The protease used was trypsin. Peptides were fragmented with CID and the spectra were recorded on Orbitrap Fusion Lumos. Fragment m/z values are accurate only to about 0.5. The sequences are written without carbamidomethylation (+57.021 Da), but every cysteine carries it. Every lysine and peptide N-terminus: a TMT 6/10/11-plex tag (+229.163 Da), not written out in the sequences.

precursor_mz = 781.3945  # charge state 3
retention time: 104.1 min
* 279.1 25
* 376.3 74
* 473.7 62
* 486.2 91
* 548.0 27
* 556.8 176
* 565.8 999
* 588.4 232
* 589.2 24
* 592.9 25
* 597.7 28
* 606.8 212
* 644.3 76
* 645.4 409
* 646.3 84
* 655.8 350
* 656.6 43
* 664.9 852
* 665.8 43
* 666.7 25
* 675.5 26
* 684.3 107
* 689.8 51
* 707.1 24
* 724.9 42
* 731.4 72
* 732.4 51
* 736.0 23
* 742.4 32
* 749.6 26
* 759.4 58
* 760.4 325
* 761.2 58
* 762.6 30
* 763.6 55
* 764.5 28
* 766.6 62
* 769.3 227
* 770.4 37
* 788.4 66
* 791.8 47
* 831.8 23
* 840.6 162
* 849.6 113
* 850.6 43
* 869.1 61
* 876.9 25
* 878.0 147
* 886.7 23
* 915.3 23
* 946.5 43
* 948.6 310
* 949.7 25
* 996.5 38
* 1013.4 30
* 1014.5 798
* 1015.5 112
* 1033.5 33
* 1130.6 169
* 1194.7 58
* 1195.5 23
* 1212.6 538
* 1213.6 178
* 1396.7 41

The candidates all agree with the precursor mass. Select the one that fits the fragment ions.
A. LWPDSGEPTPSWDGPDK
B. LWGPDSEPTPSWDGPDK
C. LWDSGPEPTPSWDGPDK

C - LWDSGPEPTPSWDGPDK. Matches among the b and y ions: 13 for A, 13 for B and 17 for C.

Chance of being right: 99%
Peaks accounted for:
* 376.3 = y1
* 588.4 = y3
* 645.4 = y4
* 760.4 = y5
* 946.5 = y6
* 473.7 = y6^2
* 1033.5 = y7
* 1130.6 = y8
* 565.8 = y8^2
* 664.9 = y10^2
* 644.3 = b3
* 731.4 = b4
* 788.4 = b5
* 1014.5 = b7
* 1212.6 = b9
* 606.8 = b9^2
* 655.8 = b10^2
* 1396.7 = b11
* 849.6 = b13^2
* 878.0 = b14^2
* 742.4 = y5-18
* 996.5 = b7-18
* 1194.7 = b9-18
* 689.8 = b11-18^2
* 840.6 = b13-18^2
* 869.1 = b14-18^2
* 556.8 = b8^2 or y8-18^2
* 769.3 = y12-17^2 or y12-18^2
* 589.2 = y3 isotope
* 646.3 = y4 isotope
* 761.2 = y5 isotope
* 1195.5 = b9-18 isotope
* 1213.6 = b9 isotope